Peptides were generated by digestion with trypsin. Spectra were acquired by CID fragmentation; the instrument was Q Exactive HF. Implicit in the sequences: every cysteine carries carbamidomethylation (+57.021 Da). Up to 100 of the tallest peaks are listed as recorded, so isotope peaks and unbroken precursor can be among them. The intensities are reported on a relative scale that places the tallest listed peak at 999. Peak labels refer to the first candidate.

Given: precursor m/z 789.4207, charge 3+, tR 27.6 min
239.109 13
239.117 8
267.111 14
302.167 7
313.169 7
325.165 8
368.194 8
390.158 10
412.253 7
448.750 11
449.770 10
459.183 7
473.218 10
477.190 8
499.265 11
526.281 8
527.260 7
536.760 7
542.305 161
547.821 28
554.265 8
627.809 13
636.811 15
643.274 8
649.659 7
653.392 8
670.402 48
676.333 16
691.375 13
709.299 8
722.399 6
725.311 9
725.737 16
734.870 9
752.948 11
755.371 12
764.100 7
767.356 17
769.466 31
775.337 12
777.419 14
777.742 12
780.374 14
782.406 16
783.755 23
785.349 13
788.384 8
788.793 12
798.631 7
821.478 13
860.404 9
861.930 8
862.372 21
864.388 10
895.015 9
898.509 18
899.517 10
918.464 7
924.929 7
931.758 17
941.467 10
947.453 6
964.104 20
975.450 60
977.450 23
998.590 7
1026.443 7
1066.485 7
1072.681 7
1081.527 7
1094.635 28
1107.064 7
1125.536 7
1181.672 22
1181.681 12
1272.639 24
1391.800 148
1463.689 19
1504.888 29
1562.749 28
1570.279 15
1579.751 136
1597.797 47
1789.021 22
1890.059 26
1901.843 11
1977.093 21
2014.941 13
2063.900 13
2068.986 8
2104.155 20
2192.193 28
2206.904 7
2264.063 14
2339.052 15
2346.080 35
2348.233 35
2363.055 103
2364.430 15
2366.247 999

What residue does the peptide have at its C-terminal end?
Residue: arginine (R).

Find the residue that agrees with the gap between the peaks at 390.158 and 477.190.
The observed gap, 87.032, agrees with the residue mass of serine (S), 87.032.

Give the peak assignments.
  542.305 y5
  670.402 y6 +K
  769.466 y7 +V
  898.509 y8 +E
  1094.635 y10 +PV
  547.821 y10++
  1181.672 y11 +S
  1391.800 y13 +PL
  1504.888 y14 +I
  752.948 y14++
  821.478 y15++ +H
  1789.021 y16 +F
  895.015 y16++
  1890.059 y17 +T
  1977.093 y18 +S
  2192.193 y20 +SQ
  390.158 b4
  477.190 b5 +S
  725.311 b7 +TF
  862.372 b8 +H
  975.450 b9 +I
  536.760 b10++ +P
  1272.639 b12 +LS
  636.811 b12++
  734.870 b14++ +PV
  1597.797 b15 +E
  459.183 b5-H2O
  627.809 b12-H2O++
  676.333 b13-H2O++
  783.755 precursor-NH3+++
  2366.247 precursor
  368.194 internal PGNV
  473.218 internal STFH
  499.265 internal TFHI
  899.517 y8 isotope

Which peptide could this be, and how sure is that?
SSSQSTFHIPLSPVEVKPGNVR
P(correct): 99%

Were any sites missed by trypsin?
None present.

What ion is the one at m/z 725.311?
The ion b7 gives the peak at m/z 725.311; it corresponds to the first 7 residues (SSSQSTF), charge 1+.

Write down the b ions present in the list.
b4, b5, b7, b8, b9, b10, b12, b14 and b15.

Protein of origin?
Rho guanine nucleotide exchange factor 11 (Arhgef11, Q3U048), residues 546 to 567.